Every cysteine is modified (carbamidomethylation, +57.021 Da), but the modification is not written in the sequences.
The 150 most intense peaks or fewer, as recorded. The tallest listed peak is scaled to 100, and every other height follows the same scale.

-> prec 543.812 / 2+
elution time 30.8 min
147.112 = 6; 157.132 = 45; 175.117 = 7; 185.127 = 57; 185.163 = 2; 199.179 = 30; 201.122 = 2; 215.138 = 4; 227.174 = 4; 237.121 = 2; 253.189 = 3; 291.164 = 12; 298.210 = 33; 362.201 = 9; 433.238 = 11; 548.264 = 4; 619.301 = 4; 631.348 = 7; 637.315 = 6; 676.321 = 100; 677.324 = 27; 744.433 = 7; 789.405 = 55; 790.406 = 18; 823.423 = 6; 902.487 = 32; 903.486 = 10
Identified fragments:
y1	147.112
a2	157.132
b2	185.127
int(II-CO)	199.179
int(II)	227.174
y3	291.164
b3	298.210
y4	362.201
y5	433.238
y6	548.264
y7	619.301
y8	676.321
y8 iso1	677.324
y9	789.405
y9 iso1	790.406
y10	902.487
y10 iso1	903.486
Peptide: AIIIGADAAGSK
Match confidence: high, 99%
Mods: none
Calculated mass: 1085.6081 Da
Share of listed intensity explained: 91%
Bonds covered: 9 of 11
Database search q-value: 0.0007

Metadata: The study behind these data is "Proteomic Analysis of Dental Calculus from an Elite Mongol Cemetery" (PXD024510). Protease used: trypsin. Which instrument? Q Exactive.